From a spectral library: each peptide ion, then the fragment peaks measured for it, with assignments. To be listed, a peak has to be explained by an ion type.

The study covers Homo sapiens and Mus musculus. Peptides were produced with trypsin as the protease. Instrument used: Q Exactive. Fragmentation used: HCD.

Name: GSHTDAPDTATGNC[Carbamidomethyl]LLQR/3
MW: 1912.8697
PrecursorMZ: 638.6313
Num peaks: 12
175.119 79 y1
213.087 40 internal PD
284.123 22 internal DAP
303.176 24 y2
416.261 44 y3
468.199 24 b10-H2O^2+
529.344 28 y4
569.230 27 b6
689.382 27 y5
781.308 31 b8
860.438 100 y7
961.483 82 y8
Estimated confidence: firm, 99%

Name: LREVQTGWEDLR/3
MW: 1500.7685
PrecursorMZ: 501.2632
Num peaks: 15
158.091 9 y1-NH3
159.091 68 imm. W
175.118 52 y1
288.203 100 y2
351.165 11 y5-NH3^2+
355.201 10 b6-H2O^2+
403.229 37 y3
470.306 12 a4
498.306 18 b4
532.273 50 y4
626.363 33 b5
718.351 38 y5
775.362 28 y6
784.428 14 b7
876.414 16 y7
Estimated confidence: firm, 99%

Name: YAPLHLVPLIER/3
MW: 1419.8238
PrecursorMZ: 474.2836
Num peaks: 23
110.072 32 imm. H
136.076 100 imm. Y
175.119 17 y1
183.150 12 internal PL-CO
207.113 70 a2
211.144 4 internal PL
223.154 4 internal LH-CO
235.108 15 b2
251.150 13 internal LH
314.194 18 y5^2+
348.202 19 b6^2+
350.217 3 internal HLV
417.247 19 y3
461.287 17 internal PLHL
488.801 23 y8^2+
530.332 6 y4
545.346 8 y9^2+
560.357 10 internal PLHLV
582.301 6 b5
627.382 87 y5
726.449 25 y6
839.534 37 y7
976.585 5 y8
Estimated confidence: firm, 99%